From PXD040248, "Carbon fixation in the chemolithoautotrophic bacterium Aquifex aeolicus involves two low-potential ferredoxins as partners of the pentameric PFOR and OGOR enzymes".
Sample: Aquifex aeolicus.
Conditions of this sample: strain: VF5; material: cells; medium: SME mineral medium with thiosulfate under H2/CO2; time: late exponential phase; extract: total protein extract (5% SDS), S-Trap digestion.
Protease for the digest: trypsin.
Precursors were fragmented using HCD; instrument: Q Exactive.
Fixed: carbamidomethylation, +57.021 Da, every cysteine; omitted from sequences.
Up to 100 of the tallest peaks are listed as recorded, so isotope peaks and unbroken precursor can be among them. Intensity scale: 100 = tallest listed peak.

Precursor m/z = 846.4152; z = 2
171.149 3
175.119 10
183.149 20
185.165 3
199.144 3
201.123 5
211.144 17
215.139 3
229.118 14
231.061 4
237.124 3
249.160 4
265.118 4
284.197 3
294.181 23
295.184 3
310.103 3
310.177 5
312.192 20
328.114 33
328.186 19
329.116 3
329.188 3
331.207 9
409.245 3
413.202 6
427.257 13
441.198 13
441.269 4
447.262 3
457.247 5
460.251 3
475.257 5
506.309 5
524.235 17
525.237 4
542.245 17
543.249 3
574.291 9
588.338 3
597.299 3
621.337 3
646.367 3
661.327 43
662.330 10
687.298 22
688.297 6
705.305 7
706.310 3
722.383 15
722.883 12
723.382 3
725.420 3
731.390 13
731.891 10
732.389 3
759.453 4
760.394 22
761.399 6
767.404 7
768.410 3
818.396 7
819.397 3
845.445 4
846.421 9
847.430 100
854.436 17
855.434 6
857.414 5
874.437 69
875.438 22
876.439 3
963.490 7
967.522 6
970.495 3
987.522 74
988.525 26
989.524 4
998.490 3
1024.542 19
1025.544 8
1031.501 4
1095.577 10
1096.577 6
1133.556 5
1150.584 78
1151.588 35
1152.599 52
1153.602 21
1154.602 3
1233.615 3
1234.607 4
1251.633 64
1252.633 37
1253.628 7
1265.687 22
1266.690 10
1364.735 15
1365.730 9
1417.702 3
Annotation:
175.119	y1 +R
331.207	y3 +GV
460.251	y4 +E
574.291	y5 +N
661.327	y6 +S
760.394	y7 +V
874.437	y8 +N
987.522	y9 +L
1150.584	y10 +Y
1251.633	y11 +T
731.390	y13++ +PL
231.061	b2 +DD
328.114	b3 +P
441.198	b4 +L
542.245	b5 +T
705.305	b6 +Y
818.396	b7 +L
1031.501	b9 +NV
857.414	y8-NH3
970.495	y9-NH3
1133.556	y10-NH3
1233.615	y11-H2O
1234.607	y11-NH3
722.383	y13-H2O++
310.103	b3-H2O
524.235	b5-H2O
687.298	b6-H2O
413.202	a4
183.149	int PL-CO
211.144	int PL
215.139	int LT
237.124	int TY-CO
265.118	int TY
294.181	int PLT-H2O
312.192	int PLT
475.257	int PLTY
588.338	int PLTYL
295.184	int PLT-H2O isotope
329.116	b3 isotope
525.237	b5-H2O isotope
543.249	b5 isotope
662.330	y6 isotope
688.297	b6-H2O isotope
706.310	b6 isotope
722.883	y13-H2O++ isotope
723.382	y13-H2O++ 2nd isotope
731.891	y13++ isotope
732.389	y13++ 2nd isotope
761.399	y7 isotope
819.397	b7 isotope
875.438	y8 isotope
876.439	y8 2nd isotope
988.525	y9 isotope
989.524	y9 2nd isotope
1151.588	y10 isotope
1252.633	y11 isotope
1253.628	y11 2nd isotope
Peptide call: DDPLTYLNVSNEGVR - confident, 99%
Mods: none
Molecular formula: C72H114N20O27
Theoretical neutral mass: 1690.8162 Da
Error: -0.2 ppm
Explained intensity: 66%
Cleavages seen: 12 of 14
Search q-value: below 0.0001
Protein match: Acetoin utilization protein (acuC2, O67877)
Residues: 253-267
Precursor neutral mass: 1690.816 Da
Another precursor seems to contribute: EVVVIGAGISGLSTAYR [z=2] - b2 229.118, b3 328.186, b4 427.257, y5 597.299, b8 725.420, y7 767.404, y8 854.436, y9 967.522, y10 1024.542, y11 1095.577, y12 1152.599, y13 1265.687